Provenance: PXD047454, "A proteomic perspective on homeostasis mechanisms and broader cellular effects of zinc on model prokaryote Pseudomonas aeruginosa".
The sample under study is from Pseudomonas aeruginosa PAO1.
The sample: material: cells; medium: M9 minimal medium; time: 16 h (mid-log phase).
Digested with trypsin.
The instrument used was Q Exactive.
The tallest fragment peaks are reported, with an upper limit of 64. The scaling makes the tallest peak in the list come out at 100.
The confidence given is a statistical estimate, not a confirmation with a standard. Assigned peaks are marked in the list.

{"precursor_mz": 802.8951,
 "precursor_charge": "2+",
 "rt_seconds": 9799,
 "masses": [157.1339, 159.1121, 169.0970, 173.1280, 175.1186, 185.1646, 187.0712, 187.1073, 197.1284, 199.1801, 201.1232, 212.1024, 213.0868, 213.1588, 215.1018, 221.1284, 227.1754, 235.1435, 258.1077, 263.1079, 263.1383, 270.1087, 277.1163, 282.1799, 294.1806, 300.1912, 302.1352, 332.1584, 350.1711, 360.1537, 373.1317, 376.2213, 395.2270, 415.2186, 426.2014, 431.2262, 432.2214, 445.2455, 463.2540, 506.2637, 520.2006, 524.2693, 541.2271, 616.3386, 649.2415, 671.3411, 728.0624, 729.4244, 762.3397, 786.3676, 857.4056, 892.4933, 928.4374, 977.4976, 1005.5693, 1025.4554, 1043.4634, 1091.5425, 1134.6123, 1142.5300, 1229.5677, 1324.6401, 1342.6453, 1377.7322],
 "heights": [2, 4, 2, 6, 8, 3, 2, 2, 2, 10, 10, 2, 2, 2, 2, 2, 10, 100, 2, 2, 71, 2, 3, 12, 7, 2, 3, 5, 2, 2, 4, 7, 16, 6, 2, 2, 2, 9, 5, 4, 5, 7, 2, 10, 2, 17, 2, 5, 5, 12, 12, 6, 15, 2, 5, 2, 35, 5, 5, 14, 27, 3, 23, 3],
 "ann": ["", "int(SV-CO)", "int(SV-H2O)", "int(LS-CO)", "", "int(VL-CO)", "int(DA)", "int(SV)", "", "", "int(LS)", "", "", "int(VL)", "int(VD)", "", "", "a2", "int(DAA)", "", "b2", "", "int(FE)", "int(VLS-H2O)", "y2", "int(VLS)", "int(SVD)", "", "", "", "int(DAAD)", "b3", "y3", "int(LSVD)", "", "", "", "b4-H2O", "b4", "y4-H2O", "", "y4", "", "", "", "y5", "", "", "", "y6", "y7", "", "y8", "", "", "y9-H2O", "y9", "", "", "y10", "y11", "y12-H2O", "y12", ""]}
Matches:
1. YVLSVDAADFETFK | 99%
Mods: none | Chemical formula: C75H109N15O24 | Mass error: -0.8 ppm | Intensity explained: 80% | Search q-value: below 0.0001 | Neutral mass: 1603.776 Da | Order not fixed by the main ion series: Y1-V2, F13-K14
Likely co-fragmented peptide: ILVESC(+57.02)TDIDKELYLGAVVDR [z=3] - y1 175.1186, b2 227.1754, y6 616.3386, y7 729.4244, y9 1005.5693, y10 1134.6123, y12 1377.7322